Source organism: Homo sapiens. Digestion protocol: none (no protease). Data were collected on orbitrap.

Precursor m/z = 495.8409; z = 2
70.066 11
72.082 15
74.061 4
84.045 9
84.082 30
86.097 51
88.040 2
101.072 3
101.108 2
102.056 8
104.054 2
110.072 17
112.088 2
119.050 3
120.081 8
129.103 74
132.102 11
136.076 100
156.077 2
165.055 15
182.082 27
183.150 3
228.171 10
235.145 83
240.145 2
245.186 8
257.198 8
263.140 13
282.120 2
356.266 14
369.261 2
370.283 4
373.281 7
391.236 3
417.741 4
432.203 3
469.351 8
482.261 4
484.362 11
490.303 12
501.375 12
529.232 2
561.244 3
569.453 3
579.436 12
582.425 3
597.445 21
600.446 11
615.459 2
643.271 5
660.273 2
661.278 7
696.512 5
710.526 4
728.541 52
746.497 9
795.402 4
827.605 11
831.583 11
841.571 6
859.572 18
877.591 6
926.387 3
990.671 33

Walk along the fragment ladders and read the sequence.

Neutral mass 989.667 Da (precursor m/z 495.8409, 2+).

y ladder, starting at 19.018 for water plus a proton, read from the C-terminus:
y1 132.102: +113.084 = L/I
y2 245.186: +113.084 = L/I
y3 373.281: +128.095 = K
y4 501.375: +128.094 = K
y5 600.446: +99.071 = V
y6 728.541: +128.095 = K
y7 827.605: +99.064 = V
Taking the last y ion from MH+ leaves 163.07 = Y

b ladder (N-terminus first), start = proton (1.007):
b2 263.140: +262.133 = possibly V + Y
b3 391.236: +128.096 = K
b4 490.303: +99.067 = V
b6 746.497: +256.194 = a mass that would fit K + K
b7 859.572: +113.075 = L/I
Interval from the last b ion to the full peptide (MH+ less H2O): 113.09 = L/I

The matching sequence is YVKVKKIL, which has a calculated mass of 989.664 Da. Telling L from I takes more than these masses.

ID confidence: very strong, 99%
Assigned peaks: {"136.076": "immonium Y", "235.145": "a2+", "728.541": "y6+", "86.097": "immonium L/I", "990.671": "parent+", "84.082": "immonium K-NH3", "859.572": "b7+", "72.082": "immonium V", "356.266": "int KVK", "263.140": "b2+", "490.303": "b4+", "501.375": "y4+", "132.102": "y1+", "484.362": "int KVKK", "827.605": "y7+", "600.446": "y5+", "831.583": "a7+", "228.171": "int VK", "746.497": "b6+", "245.186": "y2+", "257.198": "int KK", "469.351": "int VKKI", "373.281": "y3+", "841.571": "b7-H2O+", "370.283": "int KKI", "391.236": "b3+", "101.108": "immonium K"}